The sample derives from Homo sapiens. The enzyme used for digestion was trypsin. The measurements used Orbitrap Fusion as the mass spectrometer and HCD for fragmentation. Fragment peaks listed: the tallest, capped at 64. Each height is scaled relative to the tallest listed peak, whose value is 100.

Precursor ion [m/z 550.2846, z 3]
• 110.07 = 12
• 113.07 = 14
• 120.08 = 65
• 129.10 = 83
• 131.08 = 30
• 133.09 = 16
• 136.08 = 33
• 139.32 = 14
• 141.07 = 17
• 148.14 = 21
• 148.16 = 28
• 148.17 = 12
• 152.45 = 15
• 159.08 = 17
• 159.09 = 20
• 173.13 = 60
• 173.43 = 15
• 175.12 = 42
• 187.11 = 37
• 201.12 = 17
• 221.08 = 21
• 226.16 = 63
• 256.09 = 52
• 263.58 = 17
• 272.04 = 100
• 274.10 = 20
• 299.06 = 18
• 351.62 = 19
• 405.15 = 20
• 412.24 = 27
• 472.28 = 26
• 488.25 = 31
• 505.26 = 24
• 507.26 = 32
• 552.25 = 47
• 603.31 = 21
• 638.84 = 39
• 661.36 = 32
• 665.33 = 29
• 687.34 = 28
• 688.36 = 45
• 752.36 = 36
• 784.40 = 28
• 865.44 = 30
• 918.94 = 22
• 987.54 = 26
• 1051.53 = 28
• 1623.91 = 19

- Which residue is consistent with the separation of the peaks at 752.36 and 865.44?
  The residue matching the gap of 113.08 is leucine or isoleucine (L/I), residue mass 113.08.

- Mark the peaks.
  y1+ +R = 175.12 | y4+ +M(ox)TE = 552.25 | y5+ +I = 665.33 | y6+ +S = 752.36 | y7+ +I = 865.44 | y8+ +W = 1051.53 | y10++ +PK = 638.84 | y11++ +V = 688.36 | b2+ +GT = 159.08 | b3+ +D = 274.10 | b7+ = 784.40 | y4-CH4SO+ = 488.25 | b2-H2O+ = 141.07 | b3-H2O+ = 256.09 | a2+ = 131.08 | int. PKW = 412.24 | Imm-W = 159.09

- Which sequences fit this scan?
  GTDVPKWISIM(ox)TER
Certainty: confident, 99%